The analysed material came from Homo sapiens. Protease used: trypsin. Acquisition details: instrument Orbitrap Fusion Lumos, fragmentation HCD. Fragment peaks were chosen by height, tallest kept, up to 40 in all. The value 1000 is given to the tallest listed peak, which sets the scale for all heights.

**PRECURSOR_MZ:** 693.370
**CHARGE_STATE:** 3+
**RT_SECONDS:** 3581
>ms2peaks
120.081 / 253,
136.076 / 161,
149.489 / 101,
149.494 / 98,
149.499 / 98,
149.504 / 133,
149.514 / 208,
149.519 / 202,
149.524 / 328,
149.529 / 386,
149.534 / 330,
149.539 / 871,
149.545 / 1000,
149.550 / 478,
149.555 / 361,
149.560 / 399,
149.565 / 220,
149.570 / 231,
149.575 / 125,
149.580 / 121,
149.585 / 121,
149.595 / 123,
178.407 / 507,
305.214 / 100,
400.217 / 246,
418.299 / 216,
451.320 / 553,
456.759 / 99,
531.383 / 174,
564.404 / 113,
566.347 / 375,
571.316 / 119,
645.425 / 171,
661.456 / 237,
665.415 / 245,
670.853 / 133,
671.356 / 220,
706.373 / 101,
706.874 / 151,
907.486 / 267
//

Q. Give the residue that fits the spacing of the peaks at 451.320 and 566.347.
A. Here the gap is 115.027, a match for aspartate (D) with its residue mass of 115.027.

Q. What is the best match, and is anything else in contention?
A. [TMTpro]-ILNM[Oxidation]DFETEVDK[TMTpro]
Certainty: 99%

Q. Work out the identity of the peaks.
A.
451.320 y1
566.347 y2
665.415 y3
418.299 b1
531.383 b2
645.425 b3
907.486 b5
120.081 imm. F
305.214 tag ion